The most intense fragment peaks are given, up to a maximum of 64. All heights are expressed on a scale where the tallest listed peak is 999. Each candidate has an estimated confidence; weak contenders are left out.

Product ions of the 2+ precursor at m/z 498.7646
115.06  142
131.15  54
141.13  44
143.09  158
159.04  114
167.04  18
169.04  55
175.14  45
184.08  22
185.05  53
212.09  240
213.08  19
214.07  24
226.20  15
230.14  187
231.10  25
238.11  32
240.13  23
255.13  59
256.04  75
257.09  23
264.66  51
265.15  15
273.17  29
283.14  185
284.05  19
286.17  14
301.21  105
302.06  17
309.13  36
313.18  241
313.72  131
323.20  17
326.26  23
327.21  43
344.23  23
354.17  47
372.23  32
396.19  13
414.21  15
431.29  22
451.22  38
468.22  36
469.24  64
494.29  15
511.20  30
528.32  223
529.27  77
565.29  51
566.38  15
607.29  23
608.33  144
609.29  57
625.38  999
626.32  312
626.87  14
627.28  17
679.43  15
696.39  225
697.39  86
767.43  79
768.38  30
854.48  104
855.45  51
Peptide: AASAAPPQQR
Estimated confidence: almost certain, 99%
PTMs: none | Molecular formula: C41H69N15O14 | Calculated mass: 995.5148 Da | Precursor error: -0.2 ppm | Share of listed intensity explained: 76% | Bond coverage: 7 of 9 | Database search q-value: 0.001 | Protein match: Phytanoyl-CoA dioxygenase (CHLRE_07g320900v5, A0A2K3DJ17) | Species: Chlamydomonas reinhardtii
Identified fragments:
115.06  142 "a2"
131.15  54 "unassigned"
141.13  44 "unassigned"
143.09  158 "b2"
159.04  114 "unassigned"
167.04  18 "unassigned"
169.04  55 "unassigned"
175.14  45 "y1"
184.08  22 "unassigned"
185.05  53 "unassigned"
212.09  240 "b3-18"
213.08  19 "unassigned"
214.07  24 "unassigned"
226.20  15 "unassigned"
230.14  187 "b3"
231.10  25 "unassigned"
238.11  32 "unassigned"
240.13  23 "unassigned"
255.13  59 "unassigned"
256.04  75 "unassigned"
257.09  23 "unassigned"
264.66  51 "unassigned"
265.15  15 "unassigned"
273.17  29 "a4"
283.14  185 "b4-18"
284.05  19 "unassigned"
286.17  14 "unassigned"
301.21  105 "b4"
302.06  17 "unassigned"
309.13  36 "unassigned"
313.18  241 "y5^2+"
313.72  131 "unassigned"
323.20  17 "unassigned"
326.26  23 "unassigned"
327.21  43 "unassigned"
344.23  23 "a5"
354.17  47 "b5-18"
372.23  32 "b5"
396.19  13 "unassigned"
414.21  15 "unassigned"
431.29  22 "y3"
451.22  38 "b6-18"
468.22  36 "unassigned"
469.24  64 "b6"
494.29  15 "unassigned"
511.20  30 "y4-17"
528.32  223 "y4"
529.27  77 "y4 13C"
565.29  51 "unassigned"
566.38  15 "unassigned"
607.29  23 "unassigned"
608.33  144 "y5-17"
609.29  57 "y5-17 13C"
625.38  999 "y5"
626.32  312 "y5 13C"
626.87  14 "unassigned"
627.28  17 "unassigned"
679.43  15 "unassigned"
696.39  225 "y6"
697.39  86 "y6 13C"
767.43  79 "y7"
768.38  30 "y7 13C"
854.48  104 "y8"
855.45  51 "y8 13C"

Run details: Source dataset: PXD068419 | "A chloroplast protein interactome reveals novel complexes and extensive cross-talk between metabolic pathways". The sample originates from Chlamydomonas reinhardtii. Conditions of this sample: material: cells; genotype: expressing Venus-3xFLAG-tagged chloroplast protein; treatment: anti-FLAG affinity purification; medium: TP medium, air bubbling, 150 umol photons m-2 s-1 light; extract: FLAG pull-down eluate, in-gel tryptic digest. Proteins were cut into peptides with trypsin. Instrument of acquisition: Orbitrap Fusion Lumos. Fragment tolerance: 0.5 m/z.